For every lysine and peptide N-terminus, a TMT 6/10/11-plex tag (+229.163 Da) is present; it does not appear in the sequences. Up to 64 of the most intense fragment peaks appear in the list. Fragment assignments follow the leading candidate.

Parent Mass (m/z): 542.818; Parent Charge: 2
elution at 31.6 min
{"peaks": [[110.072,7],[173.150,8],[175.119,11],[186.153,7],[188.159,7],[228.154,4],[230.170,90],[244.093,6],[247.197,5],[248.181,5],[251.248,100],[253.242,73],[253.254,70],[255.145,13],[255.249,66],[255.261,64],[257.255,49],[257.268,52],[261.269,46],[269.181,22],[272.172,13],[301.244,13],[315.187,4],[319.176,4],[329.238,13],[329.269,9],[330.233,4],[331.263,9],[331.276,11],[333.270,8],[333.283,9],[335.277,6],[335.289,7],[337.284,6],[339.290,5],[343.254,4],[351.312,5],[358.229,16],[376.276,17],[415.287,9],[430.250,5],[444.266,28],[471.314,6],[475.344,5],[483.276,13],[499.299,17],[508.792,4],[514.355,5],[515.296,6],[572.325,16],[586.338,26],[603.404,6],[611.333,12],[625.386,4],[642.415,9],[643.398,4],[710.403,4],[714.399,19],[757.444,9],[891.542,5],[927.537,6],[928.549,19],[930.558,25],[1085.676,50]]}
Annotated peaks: 175.119 [y1+]; 230.170 [cleaved tag]; 255.145 [y2-NH3+]; 272.172 [y2+]; 330.233 [a1+]; 358.229 [b1+]; 471.314 [b2+]; 499.299 [y4+]; 586.338 [b3+]; 714.399 [b4+]
Sequence: QLDQVPR
Posterior probability: 85%
Modified residues: only the fixed ones
Bond coverage: 6 of 6
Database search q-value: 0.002
Source protein: Cupin type-1 domain-containing protein (KIW84_032049, A0A9D4XTC5)
Location: 179-185
Taxon: Pisum sativum
Order not shown by the fragments: none

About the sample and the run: The sample originates from Lathyrus oleraceus subsp. oleraceus. Sample details: material: seed protein isolate. Digestion: trypsin. Recorded on Q Exactive.